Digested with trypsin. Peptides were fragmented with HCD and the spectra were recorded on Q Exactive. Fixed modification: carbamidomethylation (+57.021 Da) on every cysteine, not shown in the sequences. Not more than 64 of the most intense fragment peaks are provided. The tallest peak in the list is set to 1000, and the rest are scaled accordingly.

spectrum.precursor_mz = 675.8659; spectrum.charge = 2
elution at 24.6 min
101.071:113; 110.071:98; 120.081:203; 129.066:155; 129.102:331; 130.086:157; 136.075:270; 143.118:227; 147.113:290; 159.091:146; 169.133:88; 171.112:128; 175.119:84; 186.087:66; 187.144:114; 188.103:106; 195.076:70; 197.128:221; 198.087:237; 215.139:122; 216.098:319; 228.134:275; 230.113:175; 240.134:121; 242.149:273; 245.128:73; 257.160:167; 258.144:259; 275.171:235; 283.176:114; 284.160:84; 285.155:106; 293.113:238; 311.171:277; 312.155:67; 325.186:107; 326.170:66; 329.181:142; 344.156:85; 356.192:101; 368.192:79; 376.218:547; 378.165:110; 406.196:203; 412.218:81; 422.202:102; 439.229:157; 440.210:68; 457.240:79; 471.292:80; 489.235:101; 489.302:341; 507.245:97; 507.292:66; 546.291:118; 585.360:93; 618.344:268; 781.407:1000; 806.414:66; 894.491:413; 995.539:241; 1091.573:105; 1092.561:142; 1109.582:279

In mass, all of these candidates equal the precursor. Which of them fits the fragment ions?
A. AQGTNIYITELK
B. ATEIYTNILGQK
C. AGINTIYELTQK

AGINTIYELTQK, candidate C.

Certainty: 99%
What each peak is: 101.071 a2, 129.066 b2, 129.102 y1-H2O, 130.086 y1-NH3, 136.075 imm(Y), 143.118 internal GI-CO, 147.113 y1, 171.112 internal GI, 187.144 internal TI-CO, 188.103 internal NT-CO, 197.128 internal TI-H2O, 198.087 internal NT-H2O, 215.139 internal TI, 216.098 internal NT, 228.134 internal IN, 230.113 internal TQ, 242.149 b3, 257.160 y2-H2O, 258.144 y2-NH3, 275.171 y2, 285.155 internal GIN, 293.113 internal YE, 311.171 internal INT-H2O, 329.181 internal INT, 356.192 b4, 376.218 y3, 406.196 internal IYE, 439.229 b5-H2O, 440.210 b5-NH3, 457.240 b5, 471.292 y4-H2O, 489.302 y4, 507.245 internal TIYE, 546.291 y9-H2O^2, 618.344 y5, 781.407 y6, 894.491 y7, 995.539 y8, 1091.573 y9-H2O, 1092.561 y9-NH3, 1109.582 y9